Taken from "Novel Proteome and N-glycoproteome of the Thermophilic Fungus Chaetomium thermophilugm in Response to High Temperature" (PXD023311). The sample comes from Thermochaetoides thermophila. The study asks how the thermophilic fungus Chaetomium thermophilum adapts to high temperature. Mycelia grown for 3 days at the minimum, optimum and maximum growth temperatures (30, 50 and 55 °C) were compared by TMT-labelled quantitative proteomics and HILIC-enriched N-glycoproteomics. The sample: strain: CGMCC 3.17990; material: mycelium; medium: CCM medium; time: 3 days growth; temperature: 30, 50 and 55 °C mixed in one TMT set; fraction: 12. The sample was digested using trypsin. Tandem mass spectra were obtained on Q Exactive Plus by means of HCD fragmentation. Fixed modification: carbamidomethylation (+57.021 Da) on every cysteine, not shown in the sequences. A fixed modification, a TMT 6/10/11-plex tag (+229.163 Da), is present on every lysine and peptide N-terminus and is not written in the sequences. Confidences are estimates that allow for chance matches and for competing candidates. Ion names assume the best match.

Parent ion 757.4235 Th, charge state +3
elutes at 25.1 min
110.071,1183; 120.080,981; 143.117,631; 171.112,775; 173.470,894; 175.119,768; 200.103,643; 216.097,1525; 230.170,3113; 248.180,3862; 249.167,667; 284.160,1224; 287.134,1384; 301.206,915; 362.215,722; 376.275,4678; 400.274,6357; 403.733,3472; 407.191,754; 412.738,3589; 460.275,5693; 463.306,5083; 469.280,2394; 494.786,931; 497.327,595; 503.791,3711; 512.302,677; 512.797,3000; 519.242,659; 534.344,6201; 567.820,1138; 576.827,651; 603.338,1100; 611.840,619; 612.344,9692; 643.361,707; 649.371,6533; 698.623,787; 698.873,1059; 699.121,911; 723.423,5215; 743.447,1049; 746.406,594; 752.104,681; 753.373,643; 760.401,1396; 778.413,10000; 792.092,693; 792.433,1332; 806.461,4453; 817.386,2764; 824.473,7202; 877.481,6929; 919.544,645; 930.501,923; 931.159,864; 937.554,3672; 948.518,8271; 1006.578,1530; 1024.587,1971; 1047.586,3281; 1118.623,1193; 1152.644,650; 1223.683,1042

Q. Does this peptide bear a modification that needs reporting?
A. Modifications to report: none.

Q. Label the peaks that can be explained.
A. 143.117 [internal AV-CO], 171.112 [internal AV], 200.103 [internal QA], 216.097 [internal SQ], 230.170 [whole tag], 287.134 [internal SQA], 301.206 [b1+], 376.275 [y1+], 400.274 [b2+], 463.306 [y2+], 497.327 [b3+], 534.344 [y3+], 649.371 [y4+], 723.423 [b5+], 760.401 [y5-H2O+], 778.413 [y5+], 806.461 [b6-H2O+], 824.473 [b6+], 877.481 [y6+], 919.544 [b7-H2O+], 930.501 [y7-H2O+], 937.554 [b7+], 948.518 [y7+], 1006.578 [b8-H2O+], 1024.587 [b8+], 1047.586 [y8+], 1118.623 [y9+], 1152.644 [b9+], 1223.683 [b10+]

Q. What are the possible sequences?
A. AVPPETLSQAVAVEDASK (confident)

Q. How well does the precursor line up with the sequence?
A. The theoretical m/z is 757.4263, which gives an error of -3.7 ppm.